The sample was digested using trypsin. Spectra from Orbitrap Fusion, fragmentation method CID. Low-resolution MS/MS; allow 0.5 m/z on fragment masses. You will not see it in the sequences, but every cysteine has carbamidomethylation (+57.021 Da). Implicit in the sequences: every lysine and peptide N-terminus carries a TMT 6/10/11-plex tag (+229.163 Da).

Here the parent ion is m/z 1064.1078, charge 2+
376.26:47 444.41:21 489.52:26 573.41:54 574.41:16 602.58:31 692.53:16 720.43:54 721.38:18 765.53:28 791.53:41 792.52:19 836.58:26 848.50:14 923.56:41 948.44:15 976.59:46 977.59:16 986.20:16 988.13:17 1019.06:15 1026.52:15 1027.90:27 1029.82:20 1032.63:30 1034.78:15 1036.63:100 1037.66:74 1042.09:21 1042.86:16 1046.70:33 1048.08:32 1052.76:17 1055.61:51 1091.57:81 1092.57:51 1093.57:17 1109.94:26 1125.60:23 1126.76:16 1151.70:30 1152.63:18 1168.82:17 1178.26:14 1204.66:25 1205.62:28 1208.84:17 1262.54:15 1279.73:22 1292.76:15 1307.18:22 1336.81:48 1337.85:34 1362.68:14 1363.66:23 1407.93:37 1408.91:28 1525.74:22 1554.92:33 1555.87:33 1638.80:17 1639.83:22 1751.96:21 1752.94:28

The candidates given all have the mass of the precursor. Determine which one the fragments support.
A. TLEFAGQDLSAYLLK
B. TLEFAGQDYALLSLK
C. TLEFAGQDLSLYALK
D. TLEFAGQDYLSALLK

Answer: A

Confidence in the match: 0.99
Identified fragments: {"376.26": "y1", "489.52": "y2", "602.58": "y3", "765.53": "y4", "836.58": "y5", "923.56": "y6", "1036.63": "y7", "1151.70": "y8", "1279.73": "y9", "1336.81": "y10", "1407.93": "y11", "1554.92": "y12", "444.41": "b2", "573.41": "b3", "720.43": "b4", "791.53": "b5", "848.50": "b6", "976.59": "b7", "1091.57": "b8", "1204.66": "b9", "1362.68": "b11", "1525.74": "b12", "1638.80": "b13", "1751.96": "b14", "692.53": "a4", "574.41": "b3 M+1", "721.38": "b4 M+1", "792.52": "b5 M+1", "977.59": "b7 M+1", "1037.66": "y7 M+1", "1092.57": "b8 M+1", "1152.63": "y8 M+1", "1337.85": "y10 M+1", "1408.91": "y11 M+1", "1555.87": "y12 M+1", "1639.83": "b13 M+1", "1752.94": "b14 M+1"}